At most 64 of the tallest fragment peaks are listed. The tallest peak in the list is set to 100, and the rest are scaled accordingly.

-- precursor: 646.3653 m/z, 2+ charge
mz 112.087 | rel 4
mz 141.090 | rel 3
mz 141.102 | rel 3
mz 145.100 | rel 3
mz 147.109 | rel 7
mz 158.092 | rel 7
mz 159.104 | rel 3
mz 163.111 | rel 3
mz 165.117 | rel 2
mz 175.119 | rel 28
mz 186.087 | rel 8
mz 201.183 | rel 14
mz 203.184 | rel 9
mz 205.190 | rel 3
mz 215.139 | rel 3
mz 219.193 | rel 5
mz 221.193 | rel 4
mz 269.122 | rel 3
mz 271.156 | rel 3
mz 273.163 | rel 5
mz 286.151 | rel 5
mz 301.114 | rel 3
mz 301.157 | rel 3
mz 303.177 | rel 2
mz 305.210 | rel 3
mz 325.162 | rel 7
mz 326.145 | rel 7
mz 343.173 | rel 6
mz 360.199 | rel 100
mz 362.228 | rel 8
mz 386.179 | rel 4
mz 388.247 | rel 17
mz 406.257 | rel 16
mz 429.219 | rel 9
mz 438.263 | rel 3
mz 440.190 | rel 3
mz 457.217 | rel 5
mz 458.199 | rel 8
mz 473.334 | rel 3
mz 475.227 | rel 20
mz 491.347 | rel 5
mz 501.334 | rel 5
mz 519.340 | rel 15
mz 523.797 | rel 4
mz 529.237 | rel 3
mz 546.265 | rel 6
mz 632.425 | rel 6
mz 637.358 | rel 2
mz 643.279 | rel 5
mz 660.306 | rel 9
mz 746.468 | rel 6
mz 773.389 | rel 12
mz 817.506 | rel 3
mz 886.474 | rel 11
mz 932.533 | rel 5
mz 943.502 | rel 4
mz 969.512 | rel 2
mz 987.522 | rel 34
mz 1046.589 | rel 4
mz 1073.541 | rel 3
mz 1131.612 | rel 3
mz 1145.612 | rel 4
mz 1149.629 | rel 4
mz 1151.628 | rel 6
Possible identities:
1. [iTRAQ8plex]-TLGGALDNAR	90%
2. [iTRAQ8plex]-TLGGLADNAR	10%
The order of two neighbouring residues is in doubt.
PTMs: an iTRAQ 8-plex tag on the N-terminus
Error: -3.0 ppm
Explained intensity: 53%
Cleavages seen: 6 of 9
Precursor neutral mass: 1290.716 Da
Order taken from the database: G3-L6
Fragment assignments, assuming the first: y1 175.119, y3 360.199, y4 475.227, y8 773.389, y9 886.474, b1 406.257, b2 519.340, b6 817.506, b7 932.533, b8 1046.589, y1-NH3 158.092, y3-NH3 343.173, y4-H2O 457.217, y4-NH3 458.199, b2-H2O 501.334, a2 491.347, prec-H2O 2+ 637.358, internal-NA 186.087, internal-DNA 301.114, imm R-NH3 112.087, cleaved tag 305.210

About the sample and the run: The origin of the sample is Capra hircus. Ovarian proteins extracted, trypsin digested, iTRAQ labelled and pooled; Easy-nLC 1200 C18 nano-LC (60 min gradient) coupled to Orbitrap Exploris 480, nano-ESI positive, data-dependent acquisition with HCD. The sample: strain: Anhui white goat; material: ovary; itraq mix: prepubertal and pubertal ovaries. Digestion protease: trypsin.